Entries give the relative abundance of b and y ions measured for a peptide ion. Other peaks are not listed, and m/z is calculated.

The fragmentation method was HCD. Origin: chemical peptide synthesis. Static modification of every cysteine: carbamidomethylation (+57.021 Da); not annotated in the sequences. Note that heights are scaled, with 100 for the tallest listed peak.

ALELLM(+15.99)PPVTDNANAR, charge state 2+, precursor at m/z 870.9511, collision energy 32
175.119 1 y1
185.128 11 b2
246.156 1 y2
314.171 18 b3
360.199 1 y3
427.255 16 b4
431.236 1 y4
479.241 3 y9^2+
527.767 24 y10^2+
540.339 7 b5
545.279 12 y5
601.285 2 y11^2+
660.306 2 y6
687.375 4 b6
714.369 1 y13^2+
761.354 5 y7
860.422 1 y8
957.475 11 y9
1054.528 100 y10
1201.563 13 y11
1314.647 4 y12
1427.731 1 y13

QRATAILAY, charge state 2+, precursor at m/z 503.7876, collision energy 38
182.081 63 y1
253.118 19 y2
264.648 1 b5^2+
285.167 3 b2
321.190 1 b6^2+
356.204 1 b3
457.252 2 b4
528.289 45 b5
641.373 100 b6
754.457 38 b7
825.494 10 b8

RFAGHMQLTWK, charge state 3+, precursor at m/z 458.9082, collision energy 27
147.113 67 y1
285.151 100 b5^2+
333.192 29 y2
350.671 29 b6^2+
403.715 13 y6^2+
432.235 71 b4
434.240 30 y3
471.242 78 b8^2+
472.245 15 y7^2+
521.766 42 b9^2+
547.324 39 y4
569.294 84 b5
609.808 10 y10^2+
614.806 10 b10^2+
675.382 40 y5
700.335 18 b6
806.423 42 y6
1042.525 7 b9

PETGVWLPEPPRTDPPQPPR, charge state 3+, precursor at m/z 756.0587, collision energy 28
175.119 2 y1
227.103 39 b2
328.150 18 b3
369.224 2 y3
385.172 10 b4
484.240 26 b5
629.339 30 y11^2+
670.320 13 b6
691.389 100 y6
742.386 87 y13^2+
783.404 14 b7
788.394 12 b14^2+
798.928 29 y14^2+
891.968 67 y15^2+
907.463 5 y8
941.502 6 y16^2+
970.013 14 y17^2+
1009.499 3 b9
1020.537 35 y18^2+
1085.058 4 y19^2+

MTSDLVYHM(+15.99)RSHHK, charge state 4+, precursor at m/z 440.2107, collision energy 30
147.113 28 y1
233.095 27 b2
284.172 36 y2
406.203 4 y6^2+
421.231 5 y3
435.154 12 b4
441.896 11 y10^3+
474.733 28 y7^2+
480.238 12 y11^3+
492.224 13 b12^3+
509.249 12 y12^3+
542.932 11 y13^3+
548.238 13 b5
556.264 100 y8^2+
605.799 85 y9^2+
647.307 11 b6
662.341 58 y10^2+
719.854 81 y11^2+
763.370 41 y12^2+
811.399 5 y6
948.458 4 y7

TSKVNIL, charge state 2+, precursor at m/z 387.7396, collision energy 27
132.102 94 y1
189.087 11 b2
245.186 10 y2
265.650 5 b5^2+
317.182 8 b3
322.192 2 b6^2+
359.229 1 y3
416.250 13 b4
530.293 100 b5
586.392 21 y5
643.377 58 b6
673.424 24 y6